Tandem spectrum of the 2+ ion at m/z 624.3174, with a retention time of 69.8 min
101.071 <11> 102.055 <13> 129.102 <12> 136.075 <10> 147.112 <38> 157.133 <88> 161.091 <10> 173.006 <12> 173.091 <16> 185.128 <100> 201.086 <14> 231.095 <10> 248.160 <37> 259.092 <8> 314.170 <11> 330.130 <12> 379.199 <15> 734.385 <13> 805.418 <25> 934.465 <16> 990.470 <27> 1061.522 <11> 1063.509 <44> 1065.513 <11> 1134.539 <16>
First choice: IAEEANQIMTK
Assignment confidence: 99%
Modifications: none; Precursor mass error: -2.0 ppm; Explained intensity: 86%; Backbone bonds with an ion: 8 of 10; Source protein: SSD domain-containing protein (THAPSDRAFT_21161, B8BTM9); Protein positions: 920-930; Order not fixed by the main ion series: N6-I8
Labelled peaks:
  147.11 y1
  248.16 y2
  379.20 y3
  734.39 y6
  805.42 y7
  934.47 y8
  1063.51 y9
  1134.54 y10
  185.13 b2
  314.17 b3
  129.10 y1-H2O
  157.13 a2
  173.09 int AE-CO
  201.09 int AE
  231.10 int EE-CO
  259.09 int EE
  330.13 int AEE
  101.07 imm(Q)
  102.06 imm(E)

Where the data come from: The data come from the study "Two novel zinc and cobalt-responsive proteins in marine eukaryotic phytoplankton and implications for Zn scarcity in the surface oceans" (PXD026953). Sample conditions: organism: Thalassiosira pseudonana; strain: CCMP1335; material: whole cells; treatment: zinc added (no cobalt); time: log phase; medium: EDTA-buffered trace metal seawater medium. Digestion was done with trypsin. The instrument was Q Exactive.